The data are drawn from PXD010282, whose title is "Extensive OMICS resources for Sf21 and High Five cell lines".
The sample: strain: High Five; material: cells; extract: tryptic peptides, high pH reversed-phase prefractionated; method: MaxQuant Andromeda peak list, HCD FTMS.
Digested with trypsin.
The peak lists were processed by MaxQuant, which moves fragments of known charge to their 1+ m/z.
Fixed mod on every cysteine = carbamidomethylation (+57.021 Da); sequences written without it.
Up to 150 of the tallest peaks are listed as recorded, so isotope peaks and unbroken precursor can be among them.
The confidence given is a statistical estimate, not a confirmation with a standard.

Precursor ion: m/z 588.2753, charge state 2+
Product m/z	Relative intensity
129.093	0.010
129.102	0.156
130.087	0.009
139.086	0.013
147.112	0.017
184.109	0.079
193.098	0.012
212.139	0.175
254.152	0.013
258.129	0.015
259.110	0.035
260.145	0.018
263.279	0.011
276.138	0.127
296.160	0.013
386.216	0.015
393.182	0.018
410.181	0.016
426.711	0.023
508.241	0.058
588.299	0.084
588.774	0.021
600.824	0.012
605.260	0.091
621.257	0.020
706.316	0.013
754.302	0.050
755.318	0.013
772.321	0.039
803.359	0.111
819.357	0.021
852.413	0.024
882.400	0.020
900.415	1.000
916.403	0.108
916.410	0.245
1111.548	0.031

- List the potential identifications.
  M[+15.9949]KPPTPDMDK, probability 99%

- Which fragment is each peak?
  y1-H2O at 129.102, y1-NH3 at 130.087, y1 at 147.112, b2-CH4SO at 212.139, b2-H2O at 258.129, b2-NH3 at 259.110, b2 at 276.138, PPT internal at 296.160, y3 at 393.182, PPTPD internal at 508.241, y5 at 605.260, y6 at 706.316, y7 at 803.359, y8-H2O at 882.400, y8 at 900.415